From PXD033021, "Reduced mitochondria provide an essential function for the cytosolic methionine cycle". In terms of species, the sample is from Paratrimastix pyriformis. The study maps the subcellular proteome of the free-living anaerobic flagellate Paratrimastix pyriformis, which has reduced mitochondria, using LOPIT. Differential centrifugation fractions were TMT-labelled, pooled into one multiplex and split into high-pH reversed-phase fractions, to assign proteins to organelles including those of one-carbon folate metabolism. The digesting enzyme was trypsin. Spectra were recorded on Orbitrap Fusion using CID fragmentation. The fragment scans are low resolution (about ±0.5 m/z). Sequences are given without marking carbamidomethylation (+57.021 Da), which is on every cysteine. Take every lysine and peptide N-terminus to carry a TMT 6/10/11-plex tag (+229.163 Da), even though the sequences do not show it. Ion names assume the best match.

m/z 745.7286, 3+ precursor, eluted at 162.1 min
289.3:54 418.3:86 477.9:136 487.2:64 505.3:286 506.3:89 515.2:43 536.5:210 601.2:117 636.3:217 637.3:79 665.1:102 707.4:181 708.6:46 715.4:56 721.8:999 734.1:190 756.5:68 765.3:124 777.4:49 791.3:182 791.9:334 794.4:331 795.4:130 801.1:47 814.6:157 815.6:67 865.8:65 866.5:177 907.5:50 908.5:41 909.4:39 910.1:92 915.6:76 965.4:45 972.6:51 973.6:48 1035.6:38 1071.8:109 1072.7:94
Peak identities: {"289.3": "y2", "418.3": "y3", "505.3": "y4", "636.3": "y5", "707.4": "y6", "794.4": "y7", "907.5": "y8", "1035.6": "y9", "715.4": "b4", "814.6": "b5", "915.6": "b6", "972.6": "b7", "1071.8": "b8", "536.5": "b8++", "601.2": "b9++", "665.1": "b10++", "721.8": "b11++", "765.3": "b12++", "487.2": "y4-H2O", "777.4": "y7-NH3", "791.9": "b13-H2O++", "506.3": "y4 13C", "637.3": "y5 13C", "708.6": "y6 13C", "795.4": "y7 13C", "815.6": "b5 13C", "1072.7": "b8 13C"}
Proposed sequence: LQMLVTGVEQLSAMSENR - very strong, 99%
Calculated mass: 2234.1602 Da; Share of listed intensity explained: 78%; Bond coverage: 13 of 17; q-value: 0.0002; Protein: Vps53 (PAPYR_3146, A0ABQ8UMX6); Position in protein: 147-164; Measured neutral mass: 2234.164 Da; Order not fixed by the main ion series: L1-L4, N17-R18